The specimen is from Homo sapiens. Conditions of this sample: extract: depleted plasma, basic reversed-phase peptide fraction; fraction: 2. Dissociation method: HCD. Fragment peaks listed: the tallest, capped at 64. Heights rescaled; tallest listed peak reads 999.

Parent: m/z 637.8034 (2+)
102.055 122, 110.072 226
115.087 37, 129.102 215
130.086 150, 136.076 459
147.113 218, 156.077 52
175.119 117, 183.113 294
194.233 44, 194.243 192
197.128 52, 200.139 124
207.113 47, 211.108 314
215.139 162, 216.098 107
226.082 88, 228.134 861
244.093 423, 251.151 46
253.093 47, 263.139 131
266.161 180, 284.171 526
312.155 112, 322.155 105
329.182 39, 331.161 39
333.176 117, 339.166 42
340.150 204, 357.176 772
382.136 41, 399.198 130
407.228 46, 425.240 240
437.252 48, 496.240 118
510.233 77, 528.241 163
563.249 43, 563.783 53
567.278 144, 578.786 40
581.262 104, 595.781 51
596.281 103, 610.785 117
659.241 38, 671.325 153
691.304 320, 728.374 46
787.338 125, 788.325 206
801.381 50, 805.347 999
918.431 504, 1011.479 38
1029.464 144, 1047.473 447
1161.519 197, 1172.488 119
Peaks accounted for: y6+ = 805.35; b2+ = 228.13; b3+ = 357.18; y2+ = 284.17; y7+ = 918.43; Imm-Y = 136.08; y8+ = 1047.47; internal NE = 244.09; y5+ = 691.30; b2-NH3+ = 211.11; Imm-H = 110.07; y1+ = 147.11; y1-H2O+ = 129.10; y6-NH3+ = 788.33; b3-NH3+ = 340.15; y9+ = 1161.52; y2-H2O+ = 266.16; y4+ = 528.24; y1-NH3+ = 130.09; y8-H2O+ = 1029.46; b5-NH3+ = 567.28; y3+ = 399.20; y6-H2O+ = 787.34; a2+ = 200.14; Imm-E = 102.06; internal NE-CO = 216.10; y9++ = 581.26; internal NE-H2O = 226.08; y4-H2O+ = 510.23; internal DH = 253.09; b3-H2O+ = 339.17; internal EDH = 382.14; a3+ = 329.18
Candidate: LNEINYEDHK
Confidence: 0.99
Mods: none; Molecular formula: C55H83N15O20; Error: -1.3 ppm; Matched intensity: 75%; Bond coverage: 9 of 9; Stretches of unproven order: none